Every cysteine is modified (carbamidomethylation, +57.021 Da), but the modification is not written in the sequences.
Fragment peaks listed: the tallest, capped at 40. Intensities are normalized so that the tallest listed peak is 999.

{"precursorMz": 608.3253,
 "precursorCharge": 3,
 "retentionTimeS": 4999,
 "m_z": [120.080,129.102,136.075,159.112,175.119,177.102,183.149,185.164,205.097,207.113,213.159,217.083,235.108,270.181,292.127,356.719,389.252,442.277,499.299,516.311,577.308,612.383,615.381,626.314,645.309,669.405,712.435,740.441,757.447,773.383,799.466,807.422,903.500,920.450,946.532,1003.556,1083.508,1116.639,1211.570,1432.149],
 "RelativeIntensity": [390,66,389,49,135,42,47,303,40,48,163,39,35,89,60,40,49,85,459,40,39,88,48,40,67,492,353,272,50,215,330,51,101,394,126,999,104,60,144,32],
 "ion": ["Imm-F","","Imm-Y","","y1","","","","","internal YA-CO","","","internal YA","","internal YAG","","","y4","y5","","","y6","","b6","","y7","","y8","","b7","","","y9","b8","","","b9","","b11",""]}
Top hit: KPVDADFFYAGLGGPIR [90%]
Modified residues: none; Calculated monoisotopic mass: 1821.9414 Da; Bonds covered: 9 of 16; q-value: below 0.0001; Protein match: Kinesin motor domain-containing protein (TGME49_267370, S8EYX5); Protein positions: 1976-1992; Observed mass: 1821.954 Da

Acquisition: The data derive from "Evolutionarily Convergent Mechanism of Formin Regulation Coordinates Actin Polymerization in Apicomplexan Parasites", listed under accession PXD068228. The sample analysed here came from Toxoplasma gondii ME49. The sample: strain: ME49; extract: in-gel tryptic digest. The protein sample was treated with trypsin for digestion. Measured on Orbitrap Eclipse.